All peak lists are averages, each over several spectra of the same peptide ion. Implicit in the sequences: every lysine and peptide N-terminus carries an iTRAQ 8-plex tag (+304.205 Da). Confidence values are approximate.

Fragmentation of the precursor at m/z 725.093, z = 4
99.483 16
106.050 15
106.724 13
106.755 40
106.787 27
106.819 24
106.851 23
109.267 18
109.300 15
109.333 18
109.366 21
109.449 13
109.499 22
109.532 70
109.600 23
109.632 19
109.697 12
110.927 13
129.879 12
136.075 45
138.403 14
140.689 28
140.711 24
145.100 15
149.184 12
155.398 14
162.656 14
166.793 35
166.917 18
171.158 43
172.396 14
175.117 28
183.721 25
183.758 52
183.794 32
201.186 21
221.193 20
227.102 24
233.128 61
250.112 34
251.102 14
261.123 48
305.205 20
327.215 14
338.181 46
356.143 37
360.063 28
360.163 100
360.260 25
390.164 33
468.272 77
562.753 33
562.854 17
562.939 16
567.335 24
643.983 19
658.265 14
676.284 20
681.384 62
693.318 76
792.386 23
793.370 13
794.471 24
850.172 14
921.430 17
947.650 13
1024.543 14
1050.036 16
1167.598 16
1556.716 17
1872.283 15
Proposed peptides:
#1 YVGGIEEDMVDGFPYEVPEEYR (0.90)
Modified residues: only the fixed ones; Elemental formula: C124[13C]7H189N28[15N]O43S; Theoretical neutral mass: 2896.3420 Da; Bonds covered: 10 of 21; Protein match: Peptidyl-prolyl cis-trans isomerase CYP38, chloroplastic (CYP38, Q9SSA5); Position in protein: 209-230; Taxon: Arabidopsis thaliana; Order taken from the database: E6-D8, M9-Y15, P18-E20
Assignments: 175.117 y1+ | 338.181 y2+ | 693.318 y5+ | 792.386 y6+ | 921.430 y7+ | 468.272 b1+ | 567.335 b2+ | 681.384 b4+ | 794.471 b5+ | 1167.598 b8+ | 676.284 y5-NH3+ | 356.143 internal-PEE | 390.164 internal-PYE | 136.075 imm(Y)

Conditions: The biological material was derived from Arabidopsis thaliana. Method used for fragmentation: HCD.